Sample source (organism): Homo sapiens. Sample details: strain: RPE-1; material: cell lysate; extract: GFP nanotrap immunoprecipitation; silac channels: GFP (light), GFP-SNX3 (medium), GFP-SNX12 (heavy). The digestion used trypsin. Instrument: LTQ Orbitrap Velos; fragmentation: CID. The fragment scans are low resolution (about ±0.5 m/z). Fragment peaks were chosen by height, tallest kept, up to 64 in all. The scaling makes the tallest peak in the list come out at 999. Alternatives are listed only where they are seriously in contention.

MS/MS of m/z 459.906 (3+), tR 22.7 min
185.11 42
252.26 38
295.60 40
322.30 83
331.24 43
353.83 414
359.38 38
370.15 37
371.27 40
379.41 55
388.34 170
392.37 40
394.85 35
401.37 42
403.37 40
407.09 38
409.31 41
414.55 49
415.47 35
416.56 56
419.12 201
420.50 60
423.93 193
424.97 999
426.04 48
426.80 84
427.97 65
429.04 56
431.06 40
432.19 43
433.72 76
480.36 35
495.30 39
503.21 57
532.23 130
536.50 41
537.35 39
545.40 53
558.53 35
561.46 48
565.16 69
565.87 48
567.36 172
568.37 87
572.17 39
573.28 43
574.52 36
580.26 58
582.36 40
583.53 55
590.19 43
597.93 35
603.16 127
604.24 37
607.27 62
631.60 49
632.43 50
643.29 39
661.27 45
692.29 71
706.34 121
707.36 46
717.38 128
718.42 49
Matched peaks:
* 419.12 = y3+ +YTK[+8.0142]
* 532.23 = y4+ +L
* 603.16 = y5+ +A
* 717.38 = y6+ +N
* 503.21 = b4+
* 590.19 = b5+ +S
* 661.27 = b6+ +A
* 423.93 = b8++ +NA
* 322.30 = b6-H2O++
* 388.34 = b7++ or b3+
* 604.24 = y5+ iso1
* 718.42 = y6+ iso1
Interpretation: HHIDSANALYTK[+8.0142]
Confidence: very high, 99%
Chemical formula: C54[13C]6H92N16[15N]2O19 | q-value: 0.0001 | Stretches of unproven order: H1-D4, Y10-K12